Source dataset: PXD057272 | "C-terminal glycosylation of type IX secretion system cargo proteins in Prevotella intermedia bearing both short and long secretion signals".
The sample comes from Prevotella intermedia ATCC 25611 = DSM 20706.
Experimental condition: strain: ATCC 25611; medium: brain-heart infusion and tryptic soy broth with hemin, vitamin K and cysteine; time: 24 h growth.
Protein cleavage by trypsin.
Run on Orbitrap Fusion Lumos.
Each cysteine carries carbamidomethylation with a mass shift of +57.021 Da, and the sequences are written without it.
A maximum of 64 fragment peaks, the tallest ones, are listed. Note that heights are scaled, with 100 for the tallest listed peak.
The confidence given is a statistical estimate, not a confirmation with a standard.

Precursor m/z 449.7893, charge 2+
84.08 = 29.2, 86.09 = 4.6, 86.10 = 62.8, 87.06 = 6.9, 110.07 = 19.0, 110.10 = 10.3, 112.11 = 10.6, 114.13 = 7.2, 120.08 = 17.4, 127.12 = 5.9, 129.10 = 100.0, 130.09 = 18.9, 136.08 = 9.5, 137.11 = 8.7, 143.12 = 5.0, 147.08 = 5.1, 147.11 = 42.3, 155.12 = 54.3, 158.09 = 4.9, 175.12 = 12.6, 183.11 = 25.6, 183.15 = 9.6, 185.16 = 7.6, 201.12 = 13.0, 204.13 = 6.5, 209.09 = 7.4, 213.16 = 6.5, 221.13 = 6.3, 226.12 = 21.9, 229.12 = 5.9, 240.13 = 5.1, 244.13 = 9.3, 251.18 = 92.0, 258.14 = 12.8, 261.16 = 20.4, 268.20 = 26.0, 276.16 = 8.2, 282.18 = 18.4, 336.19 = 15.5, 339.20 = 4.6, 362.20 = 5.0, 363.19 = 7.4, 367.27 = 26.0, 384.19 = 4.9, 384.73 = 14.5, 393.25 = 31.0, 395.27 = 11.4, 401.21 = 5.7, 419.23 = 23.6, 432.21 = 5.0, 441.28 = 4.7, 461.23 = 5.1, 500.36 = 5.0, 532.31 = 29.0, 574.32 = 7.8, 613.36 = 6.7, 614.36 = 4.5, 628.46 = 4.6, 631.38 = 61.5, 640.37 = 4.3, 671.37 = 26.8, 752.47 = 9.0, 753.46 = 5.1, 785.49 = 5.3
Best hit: none found
Measured neutral mass: 897.564 Da